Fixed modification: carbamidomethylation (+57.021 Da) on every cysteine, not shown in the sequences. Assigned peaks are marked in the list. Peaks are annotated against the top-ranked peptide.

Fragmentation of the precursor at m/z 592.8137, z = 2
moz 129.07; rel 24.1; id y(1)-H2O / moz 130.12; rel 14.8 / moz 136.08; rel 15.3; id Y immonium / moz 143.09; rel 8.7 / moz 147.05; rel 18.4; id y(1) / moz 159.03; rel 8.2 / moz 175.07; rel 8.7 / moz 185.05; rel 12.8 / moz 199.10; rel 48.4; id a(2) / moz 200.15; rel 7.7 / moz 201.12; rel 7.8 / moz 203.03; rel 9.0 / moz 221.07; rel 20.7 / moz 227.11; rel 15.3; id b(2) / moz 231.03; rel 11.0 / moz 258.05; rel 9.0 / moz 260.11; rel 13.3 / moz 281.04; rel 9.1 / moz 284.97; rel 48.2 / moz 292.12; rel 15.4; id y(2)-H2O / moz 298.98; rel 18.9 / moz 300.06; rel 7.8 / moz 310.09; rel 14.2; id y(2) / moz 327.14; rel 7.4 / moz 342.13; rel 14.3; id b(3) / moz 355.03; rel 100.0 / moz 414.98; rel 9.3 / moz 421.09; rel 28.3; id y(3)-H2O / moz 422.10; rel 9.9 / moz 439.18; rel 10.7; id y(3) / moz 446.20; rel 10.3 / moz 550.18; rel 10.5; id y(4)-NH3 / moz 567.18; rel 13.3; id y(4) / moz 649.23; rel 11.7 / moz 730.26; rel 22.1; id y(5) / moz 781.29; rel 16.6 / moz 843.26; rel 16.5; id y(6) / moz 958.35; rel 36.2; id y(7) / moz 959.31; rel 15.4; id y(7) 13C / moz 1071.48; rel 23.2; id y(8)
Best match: ILDLYQEYK
Certainty: 99%
Could also be: none close
Theoretical neutral mass: 1183.6125 Da
Mass error: +0.3 ppm
Bonds covered: 8 of 8
Protein's organism: Trichodesmium erythraeum
Neutral mass: 1183.613 Da

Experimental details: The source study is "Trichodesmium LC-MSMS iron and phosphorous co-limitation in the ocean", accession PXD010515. In terms of species, the sample is from Trichodesmium erythraeum IMS101. Conditions of this sample: strain: IMS101. Peptides were generated by digestion with trypsin. Spectrometer: Orbitrap Fusion. Fragments were measured at unit resolution, so match them within 0.5 m/z.